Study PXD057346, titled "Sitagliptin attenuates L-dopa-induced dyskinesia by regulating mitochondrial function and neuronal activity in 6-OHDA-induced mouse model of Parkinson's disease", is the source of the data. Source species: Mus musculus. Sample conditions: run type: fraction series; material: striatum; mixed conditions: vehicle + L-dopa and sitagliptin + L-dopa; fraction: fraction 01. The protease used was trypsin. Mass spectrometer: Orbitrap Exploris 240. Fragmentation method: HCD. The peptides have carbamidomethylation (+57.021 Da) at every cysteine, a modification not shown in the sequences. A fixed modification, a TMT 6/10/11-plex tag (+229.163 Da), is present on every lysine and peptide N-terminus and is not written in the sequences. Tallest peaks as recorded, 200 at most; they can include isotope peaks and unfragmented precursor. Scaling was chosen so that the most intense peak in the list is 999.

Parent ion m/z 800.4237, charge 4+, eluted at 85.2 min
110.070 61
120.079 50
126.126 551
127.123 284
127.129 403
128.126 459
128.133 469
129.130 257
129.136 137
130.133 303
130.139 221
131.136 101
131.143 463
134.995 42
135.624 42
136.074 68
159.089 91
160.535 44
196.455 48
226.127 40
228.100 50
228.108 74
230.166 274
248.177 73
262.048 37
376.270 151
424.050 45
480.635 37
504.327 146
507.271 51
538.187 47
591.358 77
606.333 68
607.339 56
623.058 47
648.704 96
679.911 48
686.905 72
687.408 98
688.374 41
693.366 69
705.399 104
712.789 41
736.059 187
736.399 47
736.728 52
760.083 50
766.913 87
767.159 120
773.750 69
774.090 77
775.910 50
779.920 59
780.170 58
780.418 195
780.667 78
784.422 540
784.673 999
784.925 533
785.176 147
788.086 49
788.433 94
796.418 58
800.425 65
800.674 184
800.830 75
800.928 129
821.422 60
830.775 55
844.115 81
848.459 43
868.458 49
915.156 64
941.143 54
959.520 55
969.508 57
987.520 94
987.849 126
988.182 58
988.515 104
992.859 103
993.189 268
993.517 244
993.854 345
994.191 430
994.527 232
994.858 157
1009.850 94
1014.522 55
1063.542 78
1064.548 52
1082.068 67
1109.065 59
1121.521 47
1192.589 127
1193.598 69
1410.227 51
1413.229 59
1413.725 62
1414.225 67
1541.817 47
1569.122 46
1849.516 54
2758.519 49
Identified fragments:
376.270  y1 +K
504.327  y3 +GA
591.358  y4 +S
705.399  y5 +N
507.271  b2 +YN
606.333  b3 +V
693.366  b4 +S
821.422  b5 +Q
1063.542  b7 +LE
1192.589  b8 +E
688.374  y5-NH3
788.433  y6-CH4SO
1109.065  b14-NH3++
784.422  precursor-CH4SO++++
800.425  precursor++++
136.074  immonium Y
159.089  immonium W
230.166  cleaved tag
126.126  tag reporter
127.123  tag reporter
127.129  tag reporter
128.126  tag reporter
128.133  tag reporter
129.130  tag reporter
129.136  tag reporter
130.133  tag reporter
130.139  tag reporter
131.136  tag reporter
131.143  tag reporter
607.339  b3 isotope
784.673  precursor-CH4SO++++ isotope
784.925  precursor-CH4SO++++ 2nd isotope
785.176  precursor-CH4SO++++ 3rd isotope
800.674  precursor++++ isotope
800.928  precursor++++ 2nd isotope
1064.548  b7 isotope
1193.598  b8 isotope
Matches:
1. YNVSQLEEWLRDKNLM[+15.9949]NSGAK [99%]
Modified residues: oxidation on M16
Formula: C132[13C]12H231N34[15N]3O42S
Theoretical neutral mass: 3197.7112 Da
From protein: Unconventional myosin-Va (Myo5a, Q99104)
Residues: 1719-1739
Species: Mus musculus
Precursor neutral mass: 3197.666 Da
Order taken from the database: Y1-N2, L6-E7, W9-M16, G19-A20